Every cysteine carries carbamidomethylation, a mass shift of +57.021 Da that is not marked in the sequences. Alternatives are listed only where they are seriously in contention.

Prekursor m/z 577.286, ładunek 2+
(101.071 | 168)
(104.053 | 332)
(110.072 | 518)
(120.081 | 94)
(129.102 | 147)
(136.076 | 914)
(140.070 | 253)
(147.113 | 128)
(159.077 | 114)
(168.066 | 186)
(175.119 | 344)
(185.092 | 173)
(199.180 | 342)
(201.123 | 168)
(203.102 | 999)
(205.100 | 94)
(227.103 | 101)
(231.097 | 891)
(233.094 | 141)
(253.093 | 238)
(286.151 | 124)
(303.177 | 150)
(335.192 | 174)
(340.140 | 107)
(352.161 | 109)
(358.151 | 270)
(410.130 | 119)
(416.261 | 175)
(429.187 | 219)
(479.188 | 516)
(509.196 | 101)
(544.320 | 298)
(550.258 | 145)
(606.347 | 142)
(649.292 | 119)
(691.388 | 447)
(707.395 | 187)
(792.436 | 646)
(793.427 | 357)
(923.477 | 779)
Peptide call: TEMTFQIQR
Probability correct: 99%
Modified residues: none | Chemical formula: C49H80N14O16S | Monoisotopic mass: 1152.5597 Da | Measured neutral mass: 1152.557 Da
Marked peaks: 203.102 a2, 231.097 b2, 923.477 y7, 792.436 y6, 691.388 y5, 175.119 y1, 104.053 imm. M, 544.320 y4, 416.261 y3, 101.071 imm. Q, 303.177 y2, 233.094 MT internal, 286.151 y2-NH3, 120.081 imm. F, 205.100 MT-CO internal

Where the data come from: The digest was prepared with trypsin. Instrument: Q Exactive HF (fragmentation by HCD).